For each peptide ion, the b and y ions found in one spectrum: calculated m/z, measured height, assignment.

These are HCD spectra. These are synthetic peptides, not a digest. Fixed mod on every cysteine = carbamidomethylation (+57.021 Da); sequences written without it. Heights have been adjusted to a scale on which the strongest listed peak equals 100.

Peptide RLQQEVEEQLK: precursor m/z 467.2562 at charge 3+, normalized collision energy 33
[
646.34  100 (y5)
655.35  96 (b5)
526.31  81 (b4)
398.25  80 (b3)
270.19  57 (b2)
147.11  51 (y1)
745.41  48 (y6)
517.30  31 (y4)
260.20  21 (y2)
388.26  12 (y3)
874.45  11 (y7)
199.63  7 (b3^2)
754.42  7 (b6)
263.66  4 (b4^2)
328.18  3 (b5^2)
]

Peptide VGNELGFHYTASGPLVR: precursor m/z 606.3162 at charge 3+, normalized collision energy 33
[
859.44  100 (y16^2)
800.46  56 (y8)
963.53  56 (y9)
709.38  47 (y13^2)
550.80  33 (y10^2)
652.84  33 (y12^2)
628.38  29 (y6)
699.41  29 (y7)
830.93  28 (y15^2)
1100.58  23 (y10)
157.10  18 (b2)
773.90  17 (y14^2)
541.35  16 (y5)
175.12  13 (y1)
271.14  13 (b3)
1304.67  12 (y12)
484.32  9 (y4)
624.33  9 (y11^2)
400.18  7 (b4)
136.07  6 (Imm-Y)
242.67  5 (y4^2)
854.42  4 (b8)
1247.65  3 (y11)
271.18  2 (y5^2)
274.19  2 (y2)
387.27  2 (y3)
821.91  2 (b16^2)
513.27  1 (b5)
1417.76  1 (y13)
1543.75  1 (b15)
]

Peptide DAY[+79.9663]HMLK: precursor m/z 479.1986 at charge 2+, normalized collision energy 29
[
421.69  100 (y6^2)
771.33  76 (y5)
147.11  68 (y1)
698.20  64 (b5)
567.16  51 (b4)
386.17  42 (y5^2)
811.28  41 (b6)
528.30  35 (y4)
260.20  27 (y2)
187.07  23 (b2)
391.24  23 (y3)
430.10  9 (b3)
842.36  9 (y6)
264.65  2 (y4^2)
]

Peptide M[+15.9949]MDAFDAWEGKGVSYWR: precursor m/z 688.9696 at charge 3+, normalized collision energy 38
[
767.38  100 (y6)
952.50  100 (y8)
1081.54  62 (y9)
175.12  53 (y1)
611.29  48 (y4)
1267.62  22 (y10)
895.48  21 (y7)
279.08  18 (b2)
710.36  17 (y5)
394.11  12 (b3)
524.26  12 (y3)
669.83  11 (y11^2)
727.35  11 (y12^2)
1338.66  11 (y11)
361.20  10 (y2)
541.27  9 (y9^2)
634.31  9 (y10^2)
1453.69  9 (y12)
448.24  3 (y7^2)
]

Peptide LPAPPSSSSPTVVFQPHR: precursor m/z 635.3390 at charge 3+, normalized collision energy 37
[
409.23  100 (y3)
684.36  88 (y5)
783.43  66 (y6)
175.12  41 (y1)
882.49  24 (y7)
537.29  23 (y4)
824.41  23 (b9)
211.14  21 (b2)
1080.59  20 (y9)
1022.52  14 (b11)
983.54  13 (y8)
811.92  12 (y15^2)
312.18  10 (y2)
282.18  8 (b3)
1121.58  7 (b12)
737.38  6 (b8)
379.23  5 (b4)
563.32  5 (b6)
1525.78  5 (y14)
205.12  4 (y3^2)
342.68  4 (y5^2)
650.35  4 (b7)
763.39  4 (y14^2)
1428.72  3 (y13)
1220.65  2 (b13)
1254.66  2 (y11)
]

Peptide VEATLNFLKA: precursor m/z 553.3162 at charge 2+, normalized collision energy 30
[
229.12  100 (b2)
877.51  96 (y8)
1006.56  27 (y9)
806.48  26 (y7)
218.15  24 (y2)
592.35  17 (y5)
300.16  14 (b3)
705.43  14 (y6)
331.23  8 (y3)
478.30  8 (y4)
401.20  4 (b4)
775.40  2 (b7)
353.22  1 (y6^2)
514.29  1 (b5)
]

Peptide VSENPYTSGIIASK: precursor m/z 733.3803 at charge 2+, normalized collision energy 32
[
1036.57  100 (y10)
776.45  38 (y8)
518.79  35 (y10^2)
305.18  23 (y3)
939.51  23 (y9)
418.27  22 (y4)
675.40  22 (y7)
187.11  17 (b2)
588.37  16 (y6)
1150.61  15 (y11)
234.14  12 (y2)
430.19  10 (b4)
147.11  7 (y1)
316.15  5 (b3)
575.81  5 (y11^2)
1279.65  4 (y12)
683.85  3 (y13^2)
527.25  2 (b5)
]

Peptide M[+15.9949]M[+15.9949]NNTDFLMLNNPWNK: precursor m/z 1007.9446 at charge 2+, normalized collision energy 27
[
544.29  100 (y4)
1016.50  60 (y8)
885.46  53 (y7)
772.37  46 (y6)
658.33  38 (y5)
1129.58  30 (y9)
1492.73  27 (y12)
1391.68  25 (y11)
1720.81  24 (y14)
261.16  15 (y2)
295.08  15 (b2)
1276.65  14 (y10)
934.43  10 (y15^2)
1606.77  10 (y13)
409.12  8 (b3)
739.24  8 (b6)
147.11  6 (y1)
]

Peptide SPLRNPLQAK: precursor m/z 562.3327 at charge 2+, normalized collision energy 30
[
147.11  100 (y1)
906.52  98 (b8)
218.15  94 (y2)
778.46  93 (b7)
568.32  52 (b5)
977.55  52 (b9)
453.76  35 (b8^2)
346.21  30 (y3)
454.28  27 (b4)
518.82  23 (y9^2)
556.35  20 (y5)
333.19  19 (b6^2)
489.28  18 (b9^2)
389.73  17 (b7^2)
670.39  13 (y6)
185.09  12 (b2)
826.49  5 (y7)
298.18  3 (b3)
]

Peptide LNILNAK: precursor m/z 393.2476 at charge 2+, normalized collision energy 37
[
228.13  100 (b2)
332.19  68 (y3)
218.15  52 (y2)
445.28  51 (y4)
147.11  35 (y1)
341.22  29 (b3)
558.36  16 (y5)
672.40  10 (y6)
568.35  4 (b5)
]

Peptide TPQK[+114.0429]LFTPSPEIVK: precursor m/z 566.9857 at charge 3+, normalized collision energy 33
[
769.45  100 (y7)
585.36  52 (y5)
385.23  27 (y7^2)
672.39  24 (y6)
682.39  20 (b5)
829.46  15 (b6)
870.49  15 (y8)
147.11  14 (y1)
569.30  9 (b4)
930.50  9 (b7)
415.23  8 (b6^2)
465.76  7 (b7^2)
199.11  6 (b2)
359.27  6 (y3)
435.75  6 (y8^2)
1017.56  6 (y9)
246.18  4 (y2)
293.18  4 (y5^2)
]

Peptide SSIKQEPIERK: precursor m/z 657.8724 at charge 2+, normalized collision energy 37
[
899.49  100 (y7)
642.39  85 (y5)
771.44  61 (y6)
514.30  48 (y8^2)
1027.59  43 (y8)
303.21  17 (y2)
544.31  13 (b5)
175.07  12 (b2)
883.49  10 (b8)
147.11  9 (y1)
673.35  9 (b6)
450.25  8 (y7^2)
]

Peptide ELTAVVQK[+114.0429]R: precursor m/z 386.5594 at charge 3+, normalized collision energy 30
[
545.32  100 (y3)
644.38  90 (y4)
417.26  32 (y2)
743.45  32 (y5)
175.12  28 (y1)
322.70  19 (y4^2)
372.23  7 (y5^2)
243.13  6 (b2)
415.22  5 (b4)
814.49  5 (y6)
273.16  4 (y3^2)
344.18  3 (b3)
407.75  3 (y6^2)
514.29  3 (b5)
]